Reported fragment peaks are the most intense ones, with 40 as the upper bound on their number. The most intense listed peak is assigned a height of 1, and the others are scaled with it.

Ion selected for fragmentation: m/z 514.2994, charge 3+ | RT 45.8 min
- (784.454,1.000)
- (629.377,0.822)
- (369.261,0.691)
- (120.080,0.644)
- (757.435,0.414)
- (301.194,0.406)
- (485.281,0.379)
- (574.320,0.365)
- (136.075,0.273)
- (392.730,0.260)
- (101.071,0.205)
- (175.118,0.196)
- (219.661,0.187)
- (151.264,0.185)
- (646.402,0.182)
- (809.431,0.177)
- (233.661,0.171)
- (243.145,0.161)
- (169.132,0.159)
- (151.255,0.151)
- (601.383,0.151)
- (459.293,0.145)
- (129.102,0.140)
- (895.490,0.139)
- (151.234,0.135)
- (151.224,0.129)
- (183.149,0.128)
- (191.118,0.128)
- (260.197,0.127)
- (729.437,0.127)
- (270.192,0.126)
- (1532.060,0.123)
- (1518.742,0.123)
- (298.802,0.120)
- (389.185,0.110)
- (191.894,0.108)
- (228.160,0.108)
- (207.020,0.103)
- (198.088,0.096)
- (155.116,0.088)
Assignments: y(2) +LK at 260.197 | y(4) +AQ at 459.293 | y(5) +D at 574.320 | y(7) +PI at 784.454 | y(7) 2+ at 392.730 | b(2) +IR at 270.192 | b(3) +V at 369.261 | b(4) 2+ +P at 233.661 | b(5) +Y at 629.377 | b(6) +Q at 757.435 | y(1)-H2O at 129.102 | y(8)-NH3 at 895.490 | a(5) at 601.383 | a(6) at 729.437 | immonium Q at 101.071 | immonium Y at 136.075
Sequences that fit:
* IRVPYQPIDAQLK (0.99)
Mods: none
Intensity explained: 54%
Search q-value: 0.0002
Measured neutral mass: 1539.876 Da
Residues the ladder does not order: I1-R2, P7-I8, A10-Q11, L12-K13

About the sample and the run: Sampled organism(s): Arabidopsis thaliana. Recorded for this sample: material: seedlings; time: 1 week old; genotype: gyf-1 complemented with pGYF1-GYF1-GFP; treatment: GFP-Trap pull-down; extract: GFP-Trap immunoprecipitate, on-bead digest. Cleavage enzyme: trypsin. Recorded with HCD fragmentation (instrument: Orbitrap Eclipse).